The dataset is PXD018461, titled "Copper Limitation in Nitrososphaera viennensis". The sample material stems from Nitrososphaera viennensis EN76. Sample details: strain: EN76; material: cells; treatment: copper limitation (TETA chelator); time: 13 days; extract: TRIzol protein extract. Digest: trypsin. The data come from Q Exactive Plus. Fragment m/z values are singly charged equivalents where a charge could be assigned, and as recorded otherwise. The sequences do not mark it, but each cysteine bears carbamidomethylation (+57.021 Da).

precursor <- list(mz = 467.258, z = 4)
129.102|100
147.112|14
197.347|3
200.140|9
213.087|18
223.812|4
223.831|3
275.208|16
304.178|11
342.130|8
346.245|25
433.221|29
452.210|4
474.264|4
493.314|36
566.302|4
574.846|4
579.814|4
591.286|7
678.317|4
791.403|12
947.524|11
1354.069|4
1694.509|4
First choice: RFETGSLKPDELFAKK
Reliability: almost certain, 99%
Elemental formula: C85H136N22O25; Monoisotopic mass: 1865.0047 Da; Bonds covered: 11 of 15
Fragment matches: y1-H2O+ (129.102) | y1+ (147.112) | int. AK (200.140) | int. PD (213.087) | y2+ (275.208) | b2+ (304.178) | int. PDE (342.130) | y3+ (346.245) | b3+ (433.221) | y8++ (474.264) | y4+ (493.314) | b10++ (566.302) | b5+ (591.286) | b6+ (678.317) | b7+ (791.403) | y8+ (947.524)